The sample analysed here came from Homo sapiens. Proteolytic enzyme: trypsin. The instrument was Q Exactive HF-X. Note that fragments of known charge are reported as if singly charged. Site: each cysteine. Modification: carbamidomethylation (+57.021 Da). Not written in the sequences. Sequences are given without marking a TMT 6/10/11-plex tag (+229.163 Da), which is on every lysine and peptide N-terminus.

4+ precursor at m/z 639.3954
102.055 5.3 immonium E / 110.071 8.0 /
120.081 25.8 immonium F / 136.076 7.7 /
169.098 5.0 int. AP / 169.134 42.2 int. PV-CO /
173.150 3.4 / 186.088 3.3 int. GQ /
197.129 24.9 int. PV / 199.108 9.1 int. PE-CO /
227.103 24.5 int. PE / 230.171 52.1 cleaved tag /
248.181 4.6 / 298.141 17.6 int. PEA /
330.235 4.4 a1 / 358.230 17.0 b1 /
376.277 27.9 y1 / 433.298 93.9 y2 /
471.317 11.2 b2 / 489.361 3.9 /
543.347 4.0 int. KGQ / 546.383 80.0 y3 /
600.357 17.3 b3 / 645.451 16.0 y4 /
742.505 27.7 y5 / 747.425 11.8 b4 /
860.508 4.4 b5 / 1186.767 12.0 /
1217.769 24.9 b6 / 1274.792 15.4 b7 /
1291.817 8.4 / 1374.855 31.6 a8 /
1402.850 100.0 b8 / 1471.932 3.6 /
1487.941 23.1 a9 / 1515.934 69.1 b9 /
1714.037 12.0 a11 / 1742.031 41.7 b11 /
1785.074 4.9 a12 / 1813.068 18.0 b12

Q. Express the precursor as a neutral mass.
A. Computed: 2553.552 Da. Method: (m/z − 1.00728) × 4.

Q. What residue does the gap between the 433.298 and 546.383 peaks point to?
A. The difference is 113.085, which corresponds to leucine or isoleucine (L/I), residue mass 113.084.

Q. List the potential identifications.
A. QIEFLKGQLPEAPVIGK (prob. 99%)

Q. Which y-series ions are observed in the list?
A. y1, y2, y3, y4 and y5.

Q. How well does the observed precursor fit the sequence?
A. Computed m/z 639.3948, giving +0.9 ppm error.